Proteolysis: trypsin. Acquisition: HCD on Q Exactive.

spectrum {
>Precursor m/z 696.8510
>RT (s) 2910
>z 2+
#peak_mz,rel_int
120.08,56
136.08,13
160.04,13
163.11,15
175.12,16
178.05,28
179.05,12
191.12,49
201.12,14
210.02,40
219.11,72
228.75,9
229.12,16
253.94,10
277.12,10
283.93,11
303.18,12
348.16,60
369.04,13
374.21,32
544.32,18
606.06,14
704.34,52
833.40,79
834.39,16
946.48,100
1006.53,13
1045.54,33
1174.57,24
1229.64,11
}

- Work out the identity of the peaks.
  y1+ 175.12, y2+ 303.18, y3+ 374.21, y5+ 544.32, y6+ 704.34, y7+ 833.40, y8+ 946.48, y9+ 1045.54, y10+ 1174.57, b2+ 219.11, b3+ 348.16, a2+ 191.12, internal-EV-CO 201.12, internal-EV 229.12, internal-FE 277.12, imm. F 120.08

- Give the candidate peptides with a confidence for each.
  AFEVLEC(cam)AVAQR (secure)